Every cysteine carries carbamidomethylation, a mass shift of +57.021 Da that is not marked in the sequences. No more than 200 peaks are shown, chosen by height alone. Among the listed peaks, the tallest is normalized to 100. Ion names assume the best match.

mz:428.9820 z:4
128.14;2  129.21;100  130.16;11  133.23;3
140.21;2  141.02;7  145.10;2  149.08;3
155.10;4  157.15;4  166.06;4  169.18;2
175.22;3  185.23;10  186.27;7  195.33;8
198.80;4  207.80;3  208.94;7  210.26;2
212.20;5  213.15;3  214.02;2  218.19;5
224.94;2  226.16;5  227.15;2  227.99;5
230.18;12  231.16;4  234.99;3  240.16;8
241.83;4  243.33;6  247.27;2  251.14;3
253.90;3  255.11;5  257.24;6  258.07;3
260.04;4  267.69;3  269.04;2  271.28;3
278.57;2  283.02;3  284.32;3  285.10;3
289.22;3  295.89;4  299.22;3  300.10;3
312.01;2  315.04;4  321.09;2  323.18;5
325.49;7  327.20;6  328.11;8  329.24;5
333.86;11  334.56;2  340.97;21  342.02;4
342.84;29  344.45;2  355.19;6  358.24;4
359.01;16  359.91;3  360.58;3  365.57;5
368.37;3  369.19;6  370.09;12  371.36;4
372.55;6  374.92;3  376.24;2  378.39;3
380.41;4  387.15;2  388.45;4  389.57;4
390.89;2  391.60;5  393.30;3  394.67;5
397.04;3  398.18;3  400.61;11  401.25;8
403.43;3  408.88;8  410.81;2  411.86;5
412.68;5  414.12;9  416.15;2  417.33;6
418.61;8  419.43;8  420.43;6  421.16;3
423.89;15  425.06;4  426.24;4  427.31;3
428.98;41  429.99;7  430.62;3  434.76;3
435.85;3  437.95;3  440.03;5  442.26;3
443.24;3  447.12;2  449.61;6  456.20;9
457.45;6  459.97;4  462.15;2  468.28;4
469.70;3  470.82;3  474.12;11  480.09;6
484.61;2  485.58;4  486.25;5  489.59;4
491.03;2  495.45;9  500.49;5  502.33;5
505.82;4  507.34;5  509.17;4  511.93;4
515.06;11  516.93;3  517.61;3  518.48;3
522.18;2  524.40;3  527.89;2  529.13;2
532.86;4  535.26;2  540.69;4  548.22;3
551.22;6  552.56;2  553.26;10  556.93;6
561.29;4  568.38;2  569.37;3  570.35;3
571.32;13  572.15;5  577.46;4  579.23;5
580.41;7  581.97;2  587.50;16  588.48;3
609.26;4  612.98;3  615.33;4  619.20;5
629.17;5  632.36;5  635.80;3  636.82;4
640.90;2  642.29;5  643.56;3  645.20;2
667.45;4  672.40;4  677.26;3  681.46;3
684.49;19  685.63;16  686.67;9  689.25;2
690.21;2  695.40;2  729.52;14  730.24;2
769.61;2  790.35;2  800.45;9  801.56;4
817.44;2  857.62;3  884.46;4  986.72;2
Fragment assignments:
587.50: y5
684.49: y6
342.84: y6++
515.06: y9++
495.45: y13+++
230.18: b2
800.45: b7
400.61: b7++
408.88: b11+++
588.48: y5 13C
801.56: b7 13C
Proposed peptides:
1. TKPDDKDTKPPTEKL (prob. 0.98)
Mods: none
Molecular formula: C74H125N19O27
Monoisotopic mass: 1711.8992 Da
Precursor error: -0.2 ppm
Intensity explained: 12%
Bonds covered: 6 of 14
Source protein: Peptidase M48 Ste24p (Mchl_2290, B7KYC7)
Measured neutral mass: 1711.899 Da
Stretches of unproven order: T1-K2, P3-K6, T8-K9, T12-L15

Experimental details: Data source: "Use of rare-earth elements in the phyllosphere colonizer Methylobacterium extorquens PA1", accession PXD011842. The sample was prepared from Methylorubrum extorquens PA1. Sample details: strain: PA1; material: bacterial cells. Protein digestion was performed with trypsin. MS2 spectra: HCD, acquired on Orbitrap Fusion. The fragment scans are low resolution (about ±0.5 m/z).